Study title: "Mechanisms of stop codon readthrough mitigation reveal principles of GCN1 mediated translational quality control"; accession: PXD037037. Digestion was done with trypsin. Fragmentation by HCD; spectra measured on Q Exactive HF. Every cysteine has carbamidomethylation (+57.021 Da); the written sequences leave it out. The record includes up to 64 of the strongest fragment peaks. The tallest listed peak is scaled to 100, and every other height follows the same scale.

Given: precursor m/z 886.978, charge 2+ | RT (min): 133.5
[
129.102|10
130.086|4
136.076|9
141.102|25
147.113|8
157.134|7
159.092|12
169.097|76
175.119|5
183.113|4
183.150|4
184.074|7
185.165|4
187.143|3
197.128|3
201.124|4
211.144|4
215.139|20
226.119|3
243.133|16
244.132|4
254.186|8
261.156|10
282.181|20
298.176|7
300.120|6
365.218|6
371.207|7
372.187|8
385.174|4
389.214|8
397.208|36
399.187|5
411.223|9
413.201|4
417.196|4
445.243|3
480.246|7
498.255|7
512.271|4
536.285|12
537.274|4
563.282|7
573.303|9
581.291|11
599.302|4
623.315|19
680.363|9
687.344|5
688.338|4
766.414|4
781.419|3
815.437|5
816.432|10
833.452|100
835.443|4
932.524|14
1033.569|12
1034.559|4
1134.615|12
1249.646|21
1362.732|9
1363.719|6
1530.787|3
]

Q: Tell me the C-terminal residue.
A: That is lysine (K).

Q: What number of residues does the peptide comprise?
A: Its length is 16 residues.

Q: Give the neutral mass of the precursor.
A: Taking the proton mass 1.00728 off the m/z and then multiplying by 2 gives 1771.941 Da.

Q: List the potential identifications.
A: LEPAIDTTVPLSFQNK
Reliability: 99%

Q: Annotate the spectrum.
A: 147.113 [y(1)] | 261.156 [y(2)] | 389.214 [y(3)] | 536.285 [y(4)] | 623.315 [y(5)] | 833.452 [y(7)] | 932.524 [y(8)] | 1033.569 [y(9)] | 1134.615 [y(10)] | 1249.646 [y(11)] | 1362.732 [y(12)] | 243.133 [b(2)] | 411.223 [b(4)] | 129.102 [y(1)-18] | 130.086 [y(1)-17] | 244.132 [y(2)-17] | 371.207 [y(3)-18] | 372.187 [y(3)-17] | 815.437 [y(7)-18] | 816.432 [y(7)-17] | 215.139 [a(2)] | 141.102 [int. PA-28] | 169.097 [int. PA] | 183.113 [int. TV-18] | 183.150 [int. PL-28] | 197.128 [int. VP] | 201.124 [int. TV] | 211.144 [int. PL] | 282.181 [int. PAI] | 298.176 [int. TVP] | 397.208 [int. PAID] | 417.196 [int. DTTV] | 445.243 [int. PLSF] | 498.255 [int. PAIDT] | 573.303 [int. PLSFQ] | 599.302 [int. PAIDTT] | 687.344 [int. PLSFQN]

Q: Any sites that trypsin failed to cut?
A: None present.

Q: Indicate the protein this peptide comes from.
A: Integrin alpha pat-2 (pat-2, P34446, Caenorhabditis elegans), residues 624 to 639.